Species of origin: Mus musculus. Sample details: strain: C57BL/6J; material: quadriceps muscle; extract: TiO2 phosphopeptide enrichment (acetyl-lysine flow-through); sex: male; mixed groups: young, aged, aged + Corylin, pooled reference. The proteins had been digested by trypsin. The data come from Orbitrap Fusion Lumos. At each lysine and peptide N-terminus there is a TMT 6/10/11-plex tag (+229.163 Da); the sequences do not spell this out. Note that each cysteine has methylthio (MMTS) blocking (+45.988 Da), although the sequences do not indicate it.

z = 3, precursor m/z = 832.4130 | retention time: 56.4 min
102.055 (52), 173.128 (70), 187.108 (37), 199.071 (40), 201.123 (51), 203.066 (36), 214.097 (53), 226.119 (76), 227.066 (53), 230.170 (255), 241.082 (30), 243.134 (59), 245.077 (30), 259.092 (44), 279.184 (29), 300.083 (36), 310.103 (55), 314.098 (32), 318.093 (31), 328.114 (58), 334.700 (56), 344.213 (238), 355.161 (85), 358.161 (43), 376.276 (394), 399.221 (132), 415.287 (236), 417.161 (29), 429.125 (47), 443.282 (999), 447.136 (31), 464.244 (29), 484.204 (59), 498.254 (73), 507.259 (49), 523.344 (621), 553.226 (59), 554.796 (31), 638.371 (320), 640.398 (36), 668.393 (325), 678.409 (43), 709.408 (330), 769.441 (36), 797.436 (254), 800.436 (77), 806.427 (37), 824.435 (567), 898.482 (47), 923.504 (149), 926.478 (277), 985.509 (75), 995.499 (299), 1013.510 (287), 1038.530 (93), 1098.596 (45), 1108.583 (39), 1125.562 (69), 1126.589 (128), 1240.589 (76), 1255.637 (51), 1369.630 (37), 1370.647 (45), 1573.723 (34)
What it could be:
  NVPQEESLEDSDVDADFK (99%)
Modified residues: only the fixed ones; Molecular formula: C101[13C]8H169N23[15N]2O41; Mass error: +2.2 ppm; Matched intensity: 88%; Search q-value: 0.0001
Identified fragments: 102.055 (E immonium), 173.128 (int. SL-CO), 201.123 (int. SL), 203.066 (int. DS), 226.119 (int. PQ), 227.066 (int. ED-H2O), 230.170 (cleaved tag), 241.082 (int. EE-H2O), 243.134 (int. LE), 245.077 (int. ED), 259.092 (int. EE), 300.083 (int. DSD-H2O), 318.093 (int. DSD), 344.213 (b1), 355.161 (int. PQE), 358.161 (int. LED), 376.276 (y1), 415.287 (a2), 417.161 (int. DSDV), 443.282 (b2), 447.136 (int. EDSD), 484.204 (int. PQEE), 523.344 (y2), 638.371 (y3), 640.398 (a4), 668.393 (b4), 709.408 (y4), 769.441 (a5), 797.436 (b5), 806.427 (y5-H2O), 824.435 (y5), 898.482 (a6), 923.504 (y6), 926.478 (b6), 985.509 (a7), 995.499 (b7-H2O), 1013.510 (b7), 1038.530 (y7), 1098.596 (a8), 1108.583 (b8-H2O), 1125.562 (y8), 1126.589 (b8), 1240.589 (y9), 1255.637 (b9), 1369.630 (y10)